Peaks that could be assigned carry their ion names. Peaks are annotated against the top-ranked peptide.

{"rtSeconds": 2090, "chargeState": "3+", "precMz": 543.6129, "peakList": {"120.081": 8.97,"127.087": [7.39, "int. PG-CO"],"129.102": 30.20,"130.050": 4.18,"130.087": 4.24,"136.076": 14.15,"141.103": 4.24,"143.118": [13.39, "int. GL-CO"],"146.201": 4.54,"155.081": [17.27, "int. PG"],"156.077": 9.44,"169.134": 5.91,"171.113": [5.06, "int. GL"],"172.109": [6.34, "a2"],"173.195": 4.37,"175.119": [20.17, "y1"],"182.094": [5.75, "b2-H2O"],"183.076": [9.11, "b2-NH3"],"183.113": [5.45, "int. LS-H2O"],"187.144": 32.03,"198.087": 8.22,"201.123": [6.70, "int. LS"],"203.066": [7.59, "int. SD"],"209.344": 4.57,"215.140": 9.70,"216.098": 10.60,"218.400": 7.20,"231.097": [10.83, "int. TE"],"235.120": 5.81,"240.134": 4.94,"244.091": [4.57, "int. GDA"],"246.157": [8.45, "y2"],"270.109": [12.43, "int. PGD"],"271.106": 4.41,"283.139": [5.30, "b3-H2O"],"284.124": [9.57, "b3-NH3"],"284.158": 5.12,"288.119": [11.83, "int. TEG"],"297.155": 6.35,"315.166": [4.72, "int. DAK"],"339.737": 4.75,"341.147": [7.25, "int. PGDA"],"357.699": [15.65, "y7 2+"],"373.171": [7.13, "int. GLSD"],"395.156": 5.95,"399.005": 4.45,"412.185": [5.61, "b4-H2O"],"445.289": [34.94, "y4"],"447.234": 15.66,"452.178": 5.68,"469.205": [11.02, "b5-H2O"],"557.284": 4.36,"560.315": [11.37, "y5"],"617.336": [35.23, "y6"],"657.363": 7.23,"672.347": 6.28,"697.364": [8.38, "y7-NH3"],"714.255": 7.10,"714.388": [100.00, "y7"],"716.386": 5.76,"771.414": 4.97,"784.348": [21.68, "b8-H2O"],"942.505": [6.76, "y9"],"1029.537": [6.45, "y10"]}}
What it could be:
1) QATEGLSDIPGDAKAR | 99%
Elemental formula: C67H113N21O26; Share of listed intensity explained: 63%; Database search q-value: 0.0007; Observed mass: 1627.817 Da; Order not shown by the fragments: Q1-L6, D8-I9, A13-K14

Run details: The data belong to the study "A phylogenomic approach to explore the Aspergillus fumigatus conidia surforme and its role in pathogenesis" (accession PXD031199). Conditions of this sample: material: conidial surface peptides (trypsin shaving); medium: potato dextrose agar. The digesting enzyme was trypsin. Spectra were acquired on Q Exactive HF.